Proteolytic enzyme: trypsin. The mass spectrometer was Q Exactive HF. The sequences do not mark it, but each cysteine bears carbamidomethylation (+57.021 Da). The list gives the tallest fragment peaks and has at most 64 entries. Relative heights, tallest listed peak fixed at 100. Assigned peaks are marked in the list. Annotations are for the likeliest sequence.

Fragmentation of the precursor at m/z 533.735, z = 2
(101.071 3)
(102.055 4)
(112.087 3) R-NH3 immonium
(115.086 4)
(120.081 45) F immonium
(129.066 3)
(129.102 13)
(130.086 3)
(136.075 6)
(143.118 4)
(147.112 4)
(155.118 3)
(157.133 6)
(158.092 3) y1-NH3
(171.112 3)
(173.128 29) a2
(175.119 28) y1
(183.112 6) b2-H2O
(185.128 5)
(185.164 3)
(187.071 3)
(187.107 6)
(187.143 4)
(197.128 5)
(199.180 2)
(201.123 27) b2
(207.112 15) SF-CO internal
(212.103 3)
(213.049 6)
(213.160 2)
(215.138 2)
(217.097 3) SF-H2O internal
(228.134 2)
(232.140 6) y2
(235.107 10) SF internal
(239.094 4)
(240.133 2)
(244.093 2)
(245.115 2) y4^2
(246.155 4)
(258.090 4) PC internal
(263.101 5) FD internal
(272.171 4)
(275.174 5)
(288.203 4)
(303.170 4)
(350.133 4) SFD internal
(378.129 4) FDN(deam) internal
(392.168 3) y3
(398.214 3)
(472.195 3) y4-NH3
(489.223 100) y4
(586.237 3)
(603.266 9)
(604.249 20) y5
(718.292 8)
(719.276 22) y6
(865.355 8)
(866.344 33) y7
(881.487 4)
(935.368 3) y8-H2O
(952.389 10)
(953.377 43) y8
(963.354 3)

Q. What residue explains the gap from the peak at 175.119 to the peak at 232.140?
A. With a residue mass of 57.021, glycine (G) matches the gap of 57.021.

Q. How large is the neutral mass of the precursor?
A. 1065.455 Da, calculated as (m/z − 1.00728) × 2.

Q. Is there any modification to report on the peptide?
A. Yes (deamidation on N5).

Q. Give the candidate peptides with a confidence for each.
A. ISFDN(deam)PCGR
How sure: 0.98

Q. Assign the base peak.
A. The m/z 489.223 peak is y4, meaning the last 4 residues (PCGR), charge 1+.